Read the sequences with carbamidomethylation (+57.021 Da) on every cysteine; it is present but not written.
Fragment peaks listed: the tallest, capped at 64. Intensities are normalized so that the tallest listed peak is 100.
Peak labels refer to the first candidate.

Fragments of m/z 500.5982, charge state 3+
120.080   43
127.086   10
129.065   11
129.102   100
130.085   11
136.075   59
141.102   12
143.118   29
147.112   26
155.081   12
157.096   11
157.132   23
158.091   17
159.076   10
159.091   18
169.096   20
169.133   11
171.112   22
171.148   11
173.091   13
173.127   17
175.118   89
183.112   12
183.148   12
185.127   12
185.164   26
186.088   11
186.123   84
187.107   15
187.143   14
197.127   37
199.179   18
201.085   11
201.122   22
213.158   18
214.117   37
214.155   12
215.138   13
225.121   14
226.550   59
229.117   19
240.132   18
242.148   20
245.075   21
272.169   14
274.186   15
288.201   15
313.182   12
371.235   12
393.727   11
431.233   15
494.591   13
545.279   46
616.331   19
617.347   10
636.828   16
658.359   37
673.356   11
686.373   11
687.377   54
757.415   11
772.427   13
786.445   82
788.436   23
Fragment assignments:
- 158.091: y1-NH3
- 175.118: y1
- 214.155: a2
- 225.121: b2-NH3
- 242.148: b2
- 393.727: y7^2
- 431.233: y4
- 494.591: parent-H2O^3
- 545.279: y5
- 658.359: y6
- 686.373: y12^2
- 786.445: y7
What it could be: {"QLDEVEKLNANAR": "99%"}
Precursor error: -0.8 ppm | Intensity explained: 24% | Backbone bonds with an ion: 7 of 12 | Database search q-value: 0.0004 | Measured neutral mass: 1498.773 Da | Stretches of unproven order: D3-E6, A10-A12

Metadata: Recorded for this sample: material: tomb wall material. The digest was prepared with trypsin. Mass spectrometer used: Orbitrap Exploris 480.